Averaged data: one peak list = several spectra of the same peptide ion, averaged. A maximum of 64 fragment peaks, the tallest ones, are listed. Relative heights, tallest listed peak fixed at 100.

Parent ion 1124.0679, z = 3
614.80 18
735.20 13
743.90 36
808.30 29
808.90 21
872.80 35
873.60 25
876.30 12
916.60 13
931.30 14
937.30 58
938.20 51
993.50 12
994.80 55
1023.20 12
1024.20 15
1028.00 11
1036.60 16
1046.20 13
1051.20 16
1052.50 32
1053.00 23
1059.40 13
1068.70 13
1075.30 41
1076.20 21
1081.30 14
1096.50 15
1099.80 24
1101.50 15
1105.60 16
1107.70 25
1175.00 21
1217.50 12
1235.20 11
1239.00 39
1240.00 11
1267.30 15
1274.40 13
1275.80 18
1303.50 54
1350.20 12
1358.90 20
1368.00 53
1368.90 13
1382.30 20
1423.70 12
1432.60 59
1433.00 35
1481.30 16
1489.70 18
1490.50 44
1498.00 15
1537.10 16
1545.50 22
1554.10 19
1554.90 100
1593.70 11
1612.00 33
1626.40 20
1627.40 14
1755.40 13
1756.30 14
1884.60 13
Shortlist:
  KKNEPEDEEEEEEEEDDEDEEEEDEDE, 0.99
Modifications: none
Elemental formula: C130H188N30O75
Intensity explained: 55%
Bonds covered: 15 of 26
Protein: High mobility group protein B2 (Hmgb2, P52925)
Protein positions: 183-209
Organism: Rattus norvegicus
Peak labels: 614.80 [b10++], 743.90 [b12++], 808.30 [b13++], 872.80 [b14++], 876.30 [y7-H2O], 937.30 [b15++], 994.80 [b16++], 1023.20 [y8], 1052.50 [b17++], 1075.30 [b26+++], 1239.00 [b20++], 1267.30 [y10], 1303.50 [b21++], 1368.00 [b22++], 1382.30 [y11], 1423.70 [b23-H2O++], 1432.60 [b23++], 1490.50 [b24++], 1554.90 [b25++], 1612.00 [b26++], 1626.40 [y13], 1627.40 [y13 isotope], 1755.40 [y14], 1756.30 [y14 isotope], 1884.60 [y15]

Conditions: The sample was obtained from Rattus norvegicus. Fragmentation used: CID. Fragment m/z values are accurate only to about 0.5.